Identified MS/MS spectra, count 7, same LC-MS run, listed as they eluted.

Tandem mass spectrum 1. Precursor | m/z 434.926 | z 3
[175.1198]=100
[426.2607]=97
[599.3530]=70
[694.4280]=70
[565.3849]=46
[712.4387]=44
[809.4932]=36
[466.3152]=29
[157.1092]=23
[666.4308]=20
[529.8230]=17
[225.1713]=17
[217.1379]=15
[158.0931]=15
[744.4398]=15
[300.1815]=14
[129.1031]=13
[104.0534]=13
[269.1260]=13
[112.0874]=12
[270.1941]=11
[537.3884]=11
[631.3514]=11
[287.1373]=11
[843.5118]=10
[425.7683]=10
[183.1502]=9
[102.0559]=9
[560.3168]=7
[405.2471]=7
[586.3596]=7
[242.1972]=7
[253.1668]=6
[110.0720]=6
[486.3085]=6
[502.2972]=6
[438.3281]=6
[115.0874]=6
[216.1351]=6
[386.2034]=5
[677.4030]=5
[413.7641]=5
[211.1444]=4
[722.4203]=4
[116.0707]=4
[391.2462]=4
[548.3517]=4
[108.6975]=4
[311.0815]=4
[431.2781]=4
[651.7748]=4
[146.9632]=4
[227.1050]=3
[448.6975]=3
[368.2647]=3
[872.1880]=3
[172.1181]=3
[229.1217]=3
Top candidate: MLSKVLAEQKR
Assignment confidence: 99%
Elemental formula: C56H103N17O16S
Intensity explained: 30%
Bond coverage: 9 of 10
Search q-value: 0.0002
Measured neutral mass: 1301.756 Da
Residues whose order the peaks leave open: Q9-K10
Matched peaks:
175.1198 → y1
431.2781 → y3
560.3168 → y4
631.3514 → y5
744.4398 → y6
843.5118 → y7
486.3085 → y8++
529.8230 → y9++
586.3596 → y10++
391.2462 → y10+++
157.1092 → y1-H2O
158.0931 → y1-NH3
217.1379 → a2
386.2034 → internal EQK
102.0559 → imm E
104.0534 → imm M
112.0874 → imm R-NH3
Apparently also in the isolation window: RLPVVER, 2+, precursor 434.77. Ions: b2 270.1941, b4 466.3152, y4 502.2972, b5 565.3849, y5 599.3530, b6 694.4280, y6 712.4387

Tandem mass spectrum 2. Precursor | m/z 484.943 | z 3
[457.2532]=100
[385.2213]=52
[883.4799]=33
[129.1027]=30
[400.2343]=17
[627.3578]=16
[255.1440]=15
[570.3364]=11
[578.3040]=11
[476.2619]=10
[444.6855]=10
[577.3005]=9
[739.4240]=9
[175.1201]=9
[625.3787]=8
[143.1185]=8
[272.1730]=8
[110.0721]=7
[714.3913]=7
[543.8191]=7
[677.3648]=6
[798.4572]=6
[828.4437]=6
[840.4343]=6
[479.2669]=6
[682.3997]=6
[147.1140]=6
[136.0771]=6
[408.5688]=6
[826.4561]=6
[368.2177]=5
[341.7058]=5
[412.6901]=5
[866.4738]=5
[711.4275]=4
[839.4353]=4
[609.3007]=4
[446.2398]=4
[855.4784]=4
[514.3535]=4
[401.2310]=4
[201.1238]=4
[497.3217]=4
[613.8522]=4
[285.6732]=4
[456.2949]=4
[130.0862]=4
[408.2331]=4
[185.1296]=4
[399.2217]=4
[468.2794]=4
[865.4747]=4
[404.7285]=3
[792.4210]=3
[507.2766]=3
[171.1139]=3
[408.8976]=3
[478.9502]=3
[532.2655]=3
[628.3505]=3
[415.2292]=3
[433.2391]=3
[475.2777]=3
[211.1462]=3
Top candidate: VRLAGQGGSGLGGAPR
Assignment confidence: 99%
Elemental formula: C60H105N23O19
Intensity explained: 56%
Bond coverage: 11 of 15
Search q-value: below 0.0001
Measured neutral mass: 1451.807 Da
Residues whose order the peaks leave open: R2-G5, G13-A14
Matched peaks:
175.1201 → y1
272.1730 → y2
400.2343 → y4
457.2532 → y5
570.3364 → y6
285.6732 → y6++
627.3578 → y7
714.3913 → y8
828.4437 → y10
677.3648 → y15++
497.3217 → b5
625.3787 → b6
682.3997 → b7
341.7058 → b7++
739.4240 → b8
826.4561 → b9
883.4799 → b10
255.1440 → y2-NH3
404.7285 → b9-H2O++
865.4747 → b10-H2O
433.2391 → b10-H2O++
711.4275 → a8
798.4572 → a9
855.4784 → a10
479.2669 → p-NH3+++
143.1185 → internal GL-CO
171.1139 → internal GL
185.1296 → internal LA

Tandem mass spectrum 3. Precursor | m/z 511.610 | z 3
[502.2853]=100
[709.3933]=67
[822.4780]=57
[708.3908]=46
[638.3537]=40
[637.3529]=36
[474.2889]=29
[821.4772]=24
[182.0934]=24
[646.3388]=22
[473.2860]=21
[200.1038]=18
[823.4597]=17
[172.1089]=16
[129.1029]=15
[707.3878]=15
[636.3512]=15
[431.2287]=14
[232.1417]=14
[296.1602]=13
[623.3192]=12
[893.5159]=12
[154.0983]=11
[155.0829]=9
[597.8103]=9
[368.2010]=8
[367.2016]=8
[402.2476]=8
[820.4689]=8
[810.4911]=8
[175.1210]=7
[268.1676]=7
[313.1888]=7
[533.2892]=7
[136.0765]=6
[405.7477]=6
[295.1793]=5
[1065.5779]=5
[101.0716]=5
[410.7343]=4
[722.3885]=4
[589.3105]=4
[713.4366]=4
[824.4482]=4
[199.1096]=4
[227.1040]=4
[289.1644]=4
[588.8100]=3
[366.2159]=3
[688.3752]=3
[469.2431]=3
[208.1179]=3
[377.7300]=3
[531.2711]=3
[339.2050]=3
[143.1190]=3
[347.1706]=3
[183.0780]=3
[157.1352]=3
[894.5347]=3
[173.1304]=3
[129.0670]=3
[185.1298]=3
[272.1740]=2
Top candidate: AGLPEGGKTVLYDGR
Assignment confidence: 90%
Elemental formula: C67H109N19O22
Intensity explained: 14%
Bond coverage: 9 of 14
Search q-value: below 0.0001
Measured neutral mass: 1531.808 Da
Residues whose order the peaks leave open: A1-G2, G6-T9, L11-Y12
Matched peaks:
175.1210 → y1
232.1417 → y2
347.1706 → y3
623.3192 → y5
722.3885 → y6
1065.5779 → y10
533.2892 → y10++
597.8103 → y11++
646.3388 → y12++
431.2287 → y12+++
129.0670 → b2
339.2050 → b4
588.8100 → y11-H2O++
101.0716 → a2
136.0765 → imm Y
589.3105 → y11-H2O++ isotope
Apparently also in the isolation window: QAIAYALNR, 2+, precursor 510.29. Ions: b2 200.1038, y2 289.1644, b3 313.1888, y3 402.2476, y4 473.2860, y5 636.3512, y6 707.3878, y7 820.4689

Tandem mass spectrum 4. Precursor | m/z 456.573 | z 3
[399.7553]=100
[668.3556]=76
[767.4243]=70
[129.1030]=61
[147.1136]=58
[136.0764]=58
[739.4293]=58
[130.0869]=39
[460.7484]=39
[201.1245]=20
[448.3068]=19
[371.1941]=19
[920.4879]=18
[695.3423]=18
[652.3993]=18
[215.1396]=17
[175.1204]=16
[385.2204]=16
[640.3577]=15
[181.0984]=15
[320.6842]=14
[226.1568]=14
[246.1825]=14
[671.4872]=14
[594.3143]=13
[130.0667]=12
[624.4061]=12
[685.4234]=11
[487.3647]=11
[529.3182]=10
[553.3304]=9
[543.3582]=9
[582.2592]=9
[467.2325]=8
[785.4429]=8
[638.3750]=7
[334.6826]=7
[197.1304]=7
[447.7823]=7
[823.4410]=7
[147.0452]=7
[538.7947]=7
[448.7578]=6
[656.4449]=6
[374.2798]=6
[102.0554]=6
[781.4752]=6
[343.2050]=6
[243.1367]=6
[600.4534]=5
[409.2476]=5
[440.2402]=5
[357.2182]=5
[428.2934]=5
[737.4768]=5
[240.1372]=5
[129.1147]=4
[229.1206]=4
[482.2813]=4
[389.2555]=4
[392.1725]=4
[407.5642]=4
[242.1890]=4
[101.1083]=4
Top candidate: YQGVPKLDYER
Assignment confidence: 99%
Elemental formula: C62H94N16O19
Intensity explained: 21%
Bond coverage: 7 of 10
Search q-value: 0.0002
Measured neutral mass: 1366.697 Da
Residues whose order the peaks leave open: Y1-Q2, G3-V4, Y9-E10
Matched peaks:
175.1204 → y1
467.2325 → y3
582.2592 → y4
695.3423 → y5
823.4410 → y6
920.4879 → y7
460.7484 → y7++
538.7947 → y9++
594.3143 → y10-NH3++
385.2204 → b7-NH3++
101.1083 → imm K
102.0554 → imm E
129.1147 → imm R
136.0764 → imm Y
Apparently also in the isolation window: ELALIKVK, 2+, precursor 457.31. Ions: y1 147.1136, b2 243.1367, y2 246.1825, y3 374.2798, y4 487.3647, y5 600.4534, y6 671.4872

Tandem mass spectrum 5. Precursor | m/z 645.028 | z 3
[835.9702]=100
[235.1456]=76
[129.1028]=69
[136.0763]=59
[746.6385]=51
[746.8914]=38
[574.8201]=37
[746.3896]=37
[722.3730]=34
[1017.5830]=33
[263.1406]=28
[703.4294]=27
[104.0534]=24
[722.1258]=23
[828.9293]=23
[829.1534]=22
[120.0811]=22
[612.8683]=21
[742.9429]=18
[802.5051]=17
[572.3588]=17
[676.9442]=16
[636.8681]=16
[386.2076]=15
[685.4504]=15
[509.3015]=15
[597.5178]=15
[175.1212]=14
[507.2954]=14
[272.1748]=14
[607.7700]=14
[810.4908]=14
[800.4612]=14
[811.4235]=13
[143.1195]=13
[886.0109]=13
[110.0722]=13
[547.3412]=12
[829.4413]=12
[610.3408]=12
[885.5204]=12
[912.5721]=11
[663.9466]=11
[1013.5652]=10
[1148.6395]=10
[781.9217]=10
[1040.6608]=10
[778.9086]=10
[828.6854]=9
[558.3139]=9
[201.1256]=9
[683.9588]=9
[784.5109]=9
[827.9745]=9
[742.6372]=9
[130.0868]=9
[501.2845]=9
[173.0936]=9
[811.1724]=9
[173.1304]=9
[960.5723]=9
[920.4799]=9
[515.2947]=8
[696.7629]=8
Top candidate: YVADMELAKQVLATKPR
Assignment confidence: 99%
Elemental formula: C86H145N23O25S
Intensity explained: 33%
Bond coverage: 11 of 16
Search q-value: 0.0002
Measured neutral mass: 1932.062 Da
Residues whose order the peaks leave open: M5-A8, A13-K15
Matched peaks:
175.1212 → y1
272.1748 → y2
572.3588 → y5
685.4504 → y6
784.5109 → y7
912.5721 → y8
1040.6608 → y9
742.9429 → y13++
800.4612 → y14++
835.9702 → y15++
885.5204 → y16++
263.1406 → b2
235.1456 → a2
104.0534 → imm M
136.0763 → imm Y

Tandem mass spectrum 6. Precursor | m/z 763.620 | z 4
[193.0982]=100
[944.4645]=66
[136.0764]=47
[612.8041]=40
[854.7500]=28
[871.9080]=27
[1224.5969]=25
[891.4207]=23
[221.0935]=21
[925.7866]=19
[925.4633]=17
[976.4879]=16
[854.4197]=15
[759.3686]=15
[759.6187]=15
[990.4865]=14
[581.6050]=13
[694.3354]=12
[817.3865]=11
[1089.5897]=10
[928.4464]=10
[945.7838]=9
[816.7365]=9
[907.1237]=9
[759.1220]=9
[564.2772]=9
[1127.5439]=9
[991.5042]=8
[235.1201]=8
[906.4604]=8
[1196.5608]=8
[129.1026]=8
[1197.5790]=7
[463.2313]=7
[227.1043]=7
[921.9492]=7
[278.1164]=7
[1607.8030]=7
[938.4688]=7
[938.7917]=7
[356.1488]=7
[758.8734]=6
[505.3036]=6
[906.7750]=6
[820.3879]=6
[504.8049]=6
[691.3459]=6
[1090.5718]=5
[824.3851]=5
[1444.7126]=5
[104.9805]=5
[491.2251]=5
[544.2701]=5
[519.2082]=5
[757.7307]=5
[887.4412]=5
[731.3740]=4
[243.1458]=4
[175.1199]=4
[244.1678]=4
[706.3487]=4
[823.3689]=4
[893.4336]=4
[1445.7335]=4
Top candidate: GYGGGVIGRYTDLPEEYPHVAEFHTMR
Assignment confidence: 99%
Elemental formula: C137H199N37O41S
Intensity explained: 77%
Bond coverage: 19 of 26
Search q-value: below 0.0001
Measured neutral mass: 3050.451 Da
Residues whose order the peaks leave open: G1-Y2, G8-D12, H24-M26
Matched peaks:
175.1199 → y1
544.2701 → y4
691.3459 → y5
820.3879 → y6
891.4207 → y7
990.4865 → y8
1127.5439 → y9
564.2772 → y9++
1224.5969 → y10
612.8041 → y10++
694.3354 → y11++
463.2313 → y11+++
758.8734 → y12++
823.3689 → y13++
871.9080 → y14++
581.6050 → y14+++
928.4464 → y15++
816.7365 → y20+++
854.4197 → y21+++
887.4412 → y22+++
906.4604 → y23+++
925.4633 → y24+++
944.4645 → y25+++
221.0935 → b2
278.1164 → b3
491.2251 → b6
1196.5608 → b12
824.3851 → b16-NH3++
193.0982 → a2
759.1220 → p-H2O++++
759.3686 → p-NH3++++
227.1043 → internal PE
235.1201 → internal PH
356.1488 → internal PEE
519.2082 → internal PEEY
136.0764 → imm Y
759.6187 → p-NH3++++ isotope
854.7500 → y21+++ isotope

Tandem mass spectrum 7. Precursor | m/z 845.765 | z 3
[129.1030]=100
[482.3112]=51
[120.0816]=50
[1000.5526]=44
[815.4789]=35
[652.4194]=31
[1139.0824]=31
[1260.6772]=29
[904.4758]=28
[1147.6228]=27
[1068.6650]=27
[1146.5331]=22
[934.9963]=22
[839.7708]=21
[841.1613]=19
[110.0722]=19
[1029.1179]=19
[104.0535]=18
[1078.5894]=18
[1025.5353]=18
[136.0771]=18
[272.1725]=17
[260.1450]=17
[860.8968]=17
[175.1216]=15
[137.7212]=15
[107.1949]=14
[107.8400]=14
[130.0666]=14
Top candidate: MKMFEYMGKELFGQYGLPIPR
Assignment confidence: 99%
Elemental formula: C118H179N27O29S3
Intensity explained: 53%
Bond coverage: 10 of 20
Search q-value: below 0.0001
Measured neutral mass: 2534.273 Da
Residues whose order the peaks leave open: M1-K2, M3-E5, Y6-K9, E10-L11, G13-Q14, G16-L17, P18-I19
Matched peaks:
175.1216 → y1
272.1725 → y2
482.3112 → y4
652.4194 → y6
815.4789 → y7
1000.5526 → y9
1147.6228 → y10
934.9963 → y16++
260.1450 → b2
1146.5331 → b9
860.8968 → b14++
839.7708 → p-H2O+++
104.0535 → imm M
120.0816 → imm F
136.0771 → imm Y

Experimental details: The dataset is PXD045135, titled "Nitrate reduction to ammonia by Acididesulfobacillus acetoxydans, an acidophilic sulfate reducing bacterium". Source species: Acididesulfobacillus acetoxydans. Experimental condition: strain: DSM 29876; material: cells; medium: anoxic basal medium with glycerol and yeast extract; time: mid-exponential phase; treatment: sulfate as electron acceptor (20 mM sulfate). Digested with trypsin. Which instrument and fragmentation? Orbitrap Exploris 480 and HCD.